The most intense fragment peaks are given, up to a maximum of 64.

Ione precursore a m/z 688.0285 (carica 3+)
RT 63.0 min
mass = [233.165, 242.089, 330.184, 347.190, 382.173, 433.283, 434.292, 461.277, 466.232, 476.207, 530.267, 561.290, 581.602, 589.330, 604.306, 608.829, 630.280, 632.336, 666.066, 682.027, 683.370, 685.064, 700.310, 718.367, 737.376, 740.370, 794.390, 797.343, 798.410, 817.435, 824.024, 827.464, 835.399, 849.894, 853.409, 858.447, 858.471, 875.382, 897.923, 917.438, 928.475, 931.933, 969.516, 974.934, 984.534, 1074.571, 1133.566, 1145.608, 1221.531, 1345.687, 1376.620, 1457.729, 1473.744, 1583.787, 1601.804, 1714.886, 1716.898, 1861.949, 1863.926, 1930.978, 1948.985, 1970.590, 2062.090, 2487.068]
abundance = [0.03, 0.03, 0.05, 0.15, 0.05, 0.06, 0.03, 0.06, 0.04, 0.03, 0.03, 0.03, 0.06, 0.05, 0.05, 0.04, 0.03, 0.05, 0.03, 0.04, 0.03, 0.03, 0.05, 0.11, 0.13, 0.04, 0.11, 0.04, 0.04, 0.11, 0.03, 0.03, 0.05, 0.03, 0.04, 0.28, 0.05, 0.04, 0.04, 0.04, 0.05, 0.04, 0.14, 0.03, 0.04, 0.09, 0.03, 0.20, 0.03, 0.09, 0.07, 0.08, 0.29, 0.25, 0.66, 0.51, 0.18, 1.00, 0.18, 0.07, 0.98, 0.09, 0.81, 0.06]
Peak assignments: 347.190 [y3] | 718.367 [y6] | 817.435 [y7] | 1074.571 [y9] | 1145.608 [y10] | 608.829 [y11²⁺] | 1345.687 [y12] | 1601.804 [y14] | 1714.886 [y15] | 1861.949 [y16] | 1948.985 [y17] | 461.277 [b4] | 589.330 [b5] | 1473.744 [b13] | 737.376 [b13²⁺] | 858.447 [b15²⁺] | 1583.787 [y14-H2O] | 1930.978 [y17-H2O] | 330.184 [b3-H2O] | 433.283 [a4] | 682.027 [precursor-H2O³⁺]
Best hit: ISFIQQEAAEKVEEIEAK
P(correct): 0.99
Alternative assignments: none close
Modified residues: none
Monoisotopic mass: 2061.0630 Da
Error: +0.3 ppm
Explained intensity: 63%
Cleavages seen: 13 of 17
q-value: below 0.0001
Measured neutral mass: 2061.064 Da

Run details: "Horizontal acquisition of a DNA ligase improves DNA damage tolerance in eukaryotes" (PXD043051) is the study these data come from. Sample from Adineta vaga. The proteins underwent trypsin digestion. Note that the instrument was timsTOF Pro.